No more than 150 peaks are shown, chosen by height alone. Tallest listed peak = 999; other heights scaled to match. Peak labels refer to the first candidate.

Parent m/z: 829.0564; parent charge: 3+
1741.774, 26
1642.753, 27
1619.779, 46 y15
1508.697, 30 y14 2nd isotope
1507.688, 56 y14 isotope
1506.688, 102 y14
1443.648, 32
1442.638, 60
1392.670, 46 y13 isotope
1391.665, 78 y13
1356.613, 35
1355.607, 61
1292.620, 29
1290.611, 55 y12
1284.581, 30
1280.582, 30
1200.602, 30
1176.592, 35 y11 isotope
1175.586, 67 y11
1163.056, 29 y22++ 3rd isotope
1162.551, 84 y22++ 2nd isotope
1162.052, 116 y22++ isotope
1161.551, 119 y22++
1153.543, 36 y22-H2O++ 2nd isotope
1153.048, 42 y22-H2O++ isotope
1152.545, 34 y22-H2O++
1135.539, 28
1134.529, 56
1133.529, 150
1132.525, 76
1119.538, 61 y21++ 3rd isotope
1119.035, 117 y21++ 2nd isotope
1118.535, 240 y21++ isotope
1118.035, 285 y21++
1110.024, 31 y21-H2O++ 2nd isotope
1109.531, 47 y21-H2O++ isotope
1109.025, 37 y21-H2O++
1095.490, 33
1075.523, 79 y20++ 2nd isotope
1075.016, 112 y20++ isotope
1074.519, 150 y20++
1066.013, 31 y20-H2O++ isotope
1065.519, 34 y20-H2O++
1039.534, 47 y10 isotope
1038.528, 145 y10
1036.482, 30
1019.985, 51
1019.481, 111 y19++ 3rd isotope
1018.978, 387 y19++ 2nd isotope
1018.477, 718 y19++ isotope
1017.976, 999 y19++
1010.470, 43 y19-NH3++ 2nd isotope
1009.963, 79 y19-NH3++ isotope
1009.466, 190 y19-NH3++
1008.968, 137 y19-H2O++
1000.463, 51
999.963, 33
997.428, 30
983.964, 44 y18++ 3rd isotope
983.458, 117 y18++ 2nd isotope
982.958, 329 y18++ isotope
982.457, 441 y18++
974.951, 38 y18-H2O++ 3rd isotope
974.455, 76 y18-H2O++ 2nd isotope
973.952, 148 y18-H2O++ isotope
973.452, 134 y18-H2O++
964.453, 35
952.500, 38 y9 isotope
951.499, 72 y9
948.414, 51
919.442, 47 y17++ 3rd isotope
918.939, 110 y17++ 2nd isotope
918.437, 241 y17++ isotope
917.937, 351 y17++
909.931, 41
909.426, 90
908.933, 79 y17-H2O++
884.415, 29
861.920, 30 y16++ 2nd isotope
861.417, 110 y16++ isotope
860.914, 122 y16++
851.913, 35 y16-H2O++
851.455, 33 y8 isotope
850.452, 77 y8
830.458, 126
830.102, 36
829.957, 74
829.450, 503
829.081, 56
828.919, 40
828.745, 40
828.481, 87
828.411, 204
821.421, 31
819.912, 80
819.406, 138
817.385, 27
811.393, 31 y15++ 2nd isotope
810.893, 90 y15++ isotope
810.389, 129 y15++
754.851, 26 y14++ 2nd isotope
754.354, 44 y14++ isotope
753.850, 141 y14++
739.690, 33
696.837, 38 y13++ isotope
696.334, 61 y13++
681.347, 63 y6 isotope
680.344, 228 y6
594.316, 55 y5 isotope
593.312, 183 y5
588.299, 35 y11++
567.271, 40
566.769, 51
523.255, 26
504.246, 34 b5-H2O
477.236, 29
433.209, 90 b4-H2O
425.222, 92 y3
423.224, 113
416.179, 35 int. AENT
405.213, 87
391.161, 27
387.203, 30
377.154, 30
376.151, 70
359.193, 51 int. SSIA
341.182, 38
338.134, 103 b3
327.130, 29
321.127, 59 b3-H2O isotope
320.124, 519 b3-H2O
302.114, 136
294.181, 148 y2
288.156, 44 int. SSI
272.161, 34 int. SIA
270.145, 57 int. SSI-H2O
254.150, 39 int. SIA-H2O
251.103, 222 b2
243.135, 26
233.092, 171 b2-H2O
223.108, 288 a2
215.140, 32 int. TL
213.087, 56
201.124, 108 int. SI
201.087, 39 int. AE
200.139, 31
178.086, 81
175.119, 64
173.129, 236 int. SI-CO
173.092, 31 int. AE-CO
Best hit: YSSIAENTLDTDHSTGISPAMFK 99%
Modified residues: none; Molecular formula: C107H165N27O39S; Backbone bonds with an ion: 19 of 22; Precursor neutral mass: 2484.147 Da

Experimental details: The sample was prepared from Drosophila melanogaster. Conditions of this sample: strain: S2R+; material: cells; genotype: control knockdown (lacZ dsRNA). The protease here was trypsin. Note that the data were acquired on Q Exactive Plus with HCD fragmentation.